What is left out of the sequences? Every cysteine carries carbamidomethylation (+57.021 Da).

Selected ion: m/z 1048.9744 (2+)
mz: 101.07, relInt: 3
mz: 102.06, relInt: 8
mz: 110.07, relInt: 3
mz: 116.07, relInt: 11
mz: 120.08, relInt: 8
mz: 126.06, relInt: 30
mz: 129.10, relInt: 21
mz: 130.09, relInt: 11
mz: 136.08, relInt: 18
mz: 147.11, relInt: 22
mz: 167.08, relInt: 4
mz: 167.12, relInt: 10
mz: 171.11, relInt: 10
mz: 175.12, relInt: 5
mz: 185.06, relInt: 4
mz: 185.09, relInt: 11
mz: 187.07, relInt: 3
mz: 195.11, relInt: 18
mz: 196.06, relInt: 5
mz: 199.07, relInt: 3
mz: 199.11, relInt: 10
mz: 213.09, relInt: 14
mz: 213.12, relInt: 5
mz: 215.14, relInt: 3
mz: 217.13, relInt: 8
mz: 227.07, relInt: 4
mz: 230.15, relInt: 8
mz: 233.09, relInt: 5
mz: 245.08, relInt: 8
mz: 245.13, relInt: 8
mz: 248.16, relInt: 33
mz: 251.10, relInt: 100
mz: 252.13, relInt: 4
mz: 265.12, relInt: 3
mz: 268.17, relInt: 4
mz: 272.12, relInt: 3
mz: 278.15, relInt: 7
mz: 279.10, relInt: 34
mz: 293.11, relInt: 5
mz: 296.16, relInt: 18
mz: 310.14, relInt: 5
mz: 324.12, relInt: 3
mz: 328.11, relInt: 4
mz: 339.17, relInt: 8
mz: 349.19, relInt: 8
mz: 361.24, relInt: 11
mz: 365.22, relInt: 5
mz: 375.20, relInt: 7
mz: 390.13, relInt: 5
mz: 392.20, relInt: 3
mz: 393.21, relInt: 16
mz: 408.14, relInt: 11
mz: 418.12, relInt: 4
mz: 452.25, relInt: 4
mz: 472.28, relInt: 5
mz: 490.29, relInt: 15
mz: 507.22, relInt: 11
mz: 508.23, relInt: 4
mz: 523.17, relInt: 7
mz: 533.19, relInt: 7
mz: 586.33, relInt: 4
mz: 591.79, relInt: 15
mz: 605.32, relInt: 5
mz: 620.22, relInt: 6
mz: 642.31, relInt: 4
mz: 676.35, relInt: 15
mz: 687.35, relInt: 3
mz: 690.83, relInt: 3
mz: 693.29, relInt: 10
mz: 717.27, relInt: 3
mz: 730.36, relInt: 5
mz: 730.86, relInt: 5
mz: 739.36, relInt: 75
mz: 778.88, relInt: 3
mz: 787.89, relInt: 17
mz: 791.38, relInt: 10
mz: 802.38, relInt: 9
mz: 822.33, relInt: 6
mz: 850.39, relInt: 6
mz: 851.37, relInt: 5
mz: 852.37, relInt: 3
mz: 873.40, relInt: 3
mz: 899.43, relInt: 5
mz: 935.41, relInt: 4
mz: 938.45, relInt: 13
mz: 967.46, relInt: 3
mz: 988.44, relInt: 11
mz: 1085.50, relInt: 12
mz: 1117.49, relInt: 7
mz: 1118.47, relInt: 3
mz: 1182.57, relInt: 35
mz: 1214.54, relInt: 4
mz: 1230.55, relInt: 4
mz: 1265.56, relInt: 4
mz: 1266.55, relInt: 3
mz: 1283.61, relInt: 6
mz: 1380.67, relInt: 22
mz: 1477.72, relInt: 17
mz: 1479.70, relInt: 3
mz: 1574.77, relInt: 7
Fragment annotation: 147.11: y1 +K | 248.16: y2 +T | 361.24: y3 +L | 490.29: y4 +E | 605.32: y5 +D | 676.35: y6 +A | 791.38: y7 +D | 938.45: y8 +F | 1085.50: y9 +F | 1182.57: y10 +P | 591.79: y10(2+) | 1283.61: y11 +T | 642.31: y11(2+) | 1380.67: y12 +P | 690.83: y12(2+) | 1477.72: y13 +P | 739.36: y13(2+) | 1574.77: y14 +P | 787.89: y14(2+) | 279.10: b2 +DY | 408.14: b3 +E | 523.17: b4 +D | 620.22: b5 +P | 717.27: b6 +P | 129.10: y1-H2O | 130.09: y1-NH3 | 230.15: y2-H2O | 472.28: y4-H2O | 730.36: y13-H2O(2+) | 730.86: y13-NH3(2+) | 778.88: y14-H2O(2+) | 390.13: b3-H2O | 251.10: a2 | 167.12: int. PP-CO | 171.11: int. PT-CO | 185.09: int. DP-CO | 187.07: int. DA | 195.11: int. PP | 199.11: int. PT | 213.09: int. DP | 215.14: int. LT | 217.13: int. PF-CO | 227.07: int. ED-H2O | 245.08: int. ED | 245.13: int. PF | 265.12: int. YE-CO | 278.15: int. PPT-H2O | 293.11: int. YE | 296.16: int. PPT | 310.14: int. DPP | 392.20: int. PFF | 393.21: int. PPPT | 507.22: int. PFFD | 687.35: int. PPTPFF | 693.29: int. PFFDAD | 102.06: imm(E) | 120.08: imm(F) | 136.08: imm(Y)
Sequence: DYEDPPPTPFFDADELTK
Confidence in the match: 0.99
Modified residues: none | Theoretical neutral mass: 2095.9262 Da | Bonds covered: 16 of 17 | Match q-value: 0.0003 | Measured neutral mass: 2095.934 Da | Order not fixed by the main ion series: D1-Y2

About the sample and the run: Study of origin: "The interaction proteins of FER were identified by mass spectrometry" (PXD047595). Sample: Arabidopsis thaliana. Conditions of this sample: genotype: FER-GFP transgenic; treatment: FER-GFP pull-down. Digest: trypsin. Instrument: Q Exactive Plus, HCD.